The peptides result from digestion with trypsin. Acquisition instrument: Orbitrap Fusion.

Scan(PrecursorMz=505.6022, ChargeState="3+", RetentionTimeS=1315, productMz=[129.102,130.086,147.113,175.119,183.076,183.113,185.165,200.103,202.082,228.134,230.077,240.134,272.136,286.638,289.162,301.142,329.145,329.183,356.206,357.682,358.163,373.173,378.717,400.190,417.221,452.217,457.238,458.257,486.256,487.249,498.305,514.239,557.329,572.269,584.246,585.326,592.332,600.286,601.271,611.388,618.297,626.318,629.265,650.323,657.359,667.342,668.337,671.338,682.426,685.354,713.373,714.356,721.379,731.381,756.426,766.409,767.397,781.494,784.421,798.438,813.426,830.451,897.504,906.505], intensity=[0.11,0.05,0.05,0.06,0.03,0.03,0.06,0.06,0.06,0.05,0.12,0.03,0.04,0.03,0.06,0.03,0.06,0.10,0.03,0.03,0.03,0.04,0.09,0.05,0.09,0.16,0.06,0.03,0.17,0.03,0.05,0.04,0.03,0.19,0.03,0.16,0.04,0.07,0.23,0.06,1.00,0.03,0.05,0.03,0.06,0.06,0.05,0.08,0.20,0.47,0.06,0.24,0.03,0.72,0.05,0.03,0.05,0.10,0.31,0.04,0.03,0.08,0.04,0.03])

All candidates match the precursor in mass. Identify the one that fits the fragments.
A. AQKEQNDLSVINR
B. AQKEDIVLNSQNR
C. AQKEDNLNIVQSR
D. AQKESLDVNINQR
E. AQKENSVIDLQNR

AQKEDIVLNSQNR, labeled B. Series b and y, matched ions: 4 for A, 13 for B, 6 for C, 7 for D and 5 for E.

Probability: 99%
Identified fragments: y5 at 618.297 | y6 at 731.381 | b6 at 685.354 | b7 at 784.421 | y6-NH3 at 714.356 | y5-NH3 at 601.271 | b5 at 572.269 | internal KEDI at 486.256 | y3 at 417.221 | y7 at 830.451 | y5-H2O at 600.286 | a6 at 657.359 | y1 at 175.119 | y6-H2O at 713.373 | b2 at 200.103 | y2 at 289.162 | b6-H2O at 667.342 | b4 at 457.238 | internal NS at 202.082 | y3-NH3 at 400.190 | b6-H2O iso1 at 668.337 | a7 at 756.426 | b7-NH3 at 767.397 | internal LN at 228.134 | internal KED at 373.173 | b8 at 897.504 | y2-NH3 at 272.136 | y6-NH3^2 at 357.682 | b7-H2O at 766.409 | internal EDI at 358.163 | b2-NH3 at 183.076 | b5^2 at 286.638 | y7-NH3 at 813.426 | y5-NH3^2 at 301.142